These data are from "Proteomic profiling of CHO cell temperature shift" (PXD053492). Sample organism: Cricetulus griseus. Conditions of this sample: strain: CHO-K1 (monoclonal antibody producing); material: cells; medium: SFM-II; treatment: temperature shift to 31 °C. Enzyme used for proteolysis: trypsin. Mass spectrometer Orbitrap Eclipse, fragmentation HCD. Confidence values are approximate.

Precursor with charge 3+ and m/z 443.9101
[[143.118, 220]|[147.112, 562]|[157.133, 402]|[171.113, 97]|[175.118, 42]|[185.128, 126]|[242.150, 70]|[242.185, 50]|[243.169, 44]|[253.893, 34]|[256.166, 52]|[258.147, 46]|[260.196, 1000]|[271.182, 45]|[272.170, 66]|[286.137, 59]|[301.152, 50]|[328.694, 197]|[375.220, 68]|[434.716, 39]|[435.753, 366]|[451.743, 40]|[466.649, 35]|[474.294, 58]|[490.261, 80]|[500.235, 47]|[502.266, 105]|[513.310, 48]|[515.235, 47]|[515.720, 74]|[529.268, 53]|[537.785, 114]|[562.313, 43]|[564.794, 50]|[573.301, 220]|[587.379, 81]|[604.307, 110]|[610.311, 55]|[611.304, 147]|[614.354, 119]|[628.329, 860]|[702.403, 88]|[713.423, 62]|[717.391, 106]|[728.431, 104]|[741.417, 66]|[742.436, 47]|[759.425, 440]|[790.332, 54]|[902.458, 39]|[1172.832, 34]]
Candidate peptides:
#1 ALAATC(cam)KPELQK (almost certain, 99%)
Mods: carbamidomethylation on C6; Elemental formula: C57H100N16O18S; Precursor mass error: -2.8 ppm; Cleavages seen: 7 of 11; Source protein: Niban apoptosis regulator 1 (Niban1, G3H9S0); Species: Cricetulus griseus; Order taken from the database: A1-L2, P8-Q11
Identified fragments:
mz,ion
147.112,y_1+
157.133,a_2+
185.128,b_2+
256.166,b_3+
258.147,y_2-NH3+
451.743,y_7++
502.266,y_8++
529.268,y_9-NH3++
537.785,y_9++
564.794,y_10-NH3++
573.301,y_10++
614.354,y_5+
742.436,y_6+
Probably co-isolated: KGDIVDIK (2+, m/z 444.26): y_2+ 260.196, b_3+ 301.152, y_4+ 474.294, y_5+ 587.379, b_6+ 628.329, y_6+ 702.403, b_7+ 741.417, y_7+ 759.425